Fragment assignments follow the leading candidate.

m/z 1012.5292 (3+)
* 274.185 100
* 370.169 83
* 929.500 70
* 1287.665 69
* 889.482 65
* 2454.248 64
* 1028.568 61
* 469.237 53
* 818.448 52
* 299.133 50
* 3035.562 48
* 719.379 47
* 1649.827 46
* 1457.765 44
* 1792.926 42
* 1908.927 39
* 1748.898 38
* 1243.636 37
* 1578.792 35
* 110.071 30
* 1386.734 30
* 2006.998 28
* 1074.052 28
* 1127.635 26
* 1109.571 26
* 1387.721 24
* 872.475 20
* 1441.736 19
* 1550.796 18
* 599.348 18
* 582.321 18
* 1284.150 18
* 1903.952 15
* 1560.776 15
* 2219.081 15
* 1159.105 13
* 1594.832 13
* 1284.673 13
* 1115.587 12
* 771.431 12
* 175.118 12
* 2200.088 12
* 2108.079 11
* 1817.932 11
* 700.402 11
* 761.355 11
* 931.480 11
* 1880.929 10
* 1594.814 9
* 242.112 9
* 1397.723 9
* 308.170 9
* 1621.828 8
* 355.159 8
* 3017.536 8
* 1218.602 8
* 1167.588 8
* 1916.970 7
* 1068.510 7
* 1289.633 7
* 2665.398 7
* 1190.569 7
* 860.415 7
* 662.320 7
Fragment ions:
| m/z | ion |
|---|---|
| 175.118 | y1 |
| 274.185 | y2 |
| 599.348 | y5 |
| 771.431 | y7 |
| 872.475 | y8 |
| 929.500 | y9 |
| 1028.568 | y10 |
| 1127.635 | y11 |
| 1287.665 | y12 |
| 1386.734 | y13 |
| 1457.765 | y14 |
| 1594.832 | y15 |
| 1792.926 | y17 |
| 1074.052 | y20^2 |
| 1109.571 | y21^2 |
| 1159.105 | y22^2 |
| 2454.248 | y23 |
| 1397.723 | y27^2 |
| 242.112 | b2 |
| 299.133 | b3 |
| 370.169 | b4 |
| 469.237 | b5 |
| 582.321 | b6 |
| 719.379 | b7 |
| 818.448 | b8 |
| 889.482 | b9 |
| 1115.587 | b11 |
| 1243.636 | b12 |
| 1441.736 | b14 |
| 1578.792 | b15 |
| 1649.827 | b16 |
| 1748.898 | b17 |
| 1908.927 | b18 |
| 1903.952 | y18-17 |
| 2200.088 | y21-18 |
| 1560.776 | b15-18 |
| 1550.796 | a15 |
| 1621.828 | a16 |
| 1880.929 | a18 |
| 3035.562 | precursor |
| 308.170 | HVA internal |
| 355.159 | PEQ internal |
| 110.071 | immonium H |
Putative peptide: [Acetyl]-AQGAVIHVAPEQPTHAVC[Carbamidomethyl]VVGTATPLDVR
Estimated confidence: confident, 99%
Formula: C132H215N39O41S | Theoretical neutral mass: 3034.5658 Da | Precursor error: -0.0 ppm | Share of listed intensity explained: 86% | Bonds covered: 22 of 28 | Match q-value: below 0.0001 | Source protein: Protein-arginine deiminase type-4 (Padi4, Q9Z183) | Location: 2-30 | Species: Mus musculus | Neutral mass: 3034.566 Da | Order not fixed by the main ion series: A1-Q2, P10-E11, P13-T14, A23-T24, P25-D27

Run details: Sample source (organism): Mus musculus. Experimental condition: strain: Hepa 1-6 syngeneic tumor; material: tumor tissue, formalin-fixed paraffin-embedded. Digested with trypsin. Measured on Orbitrap Exploris 480.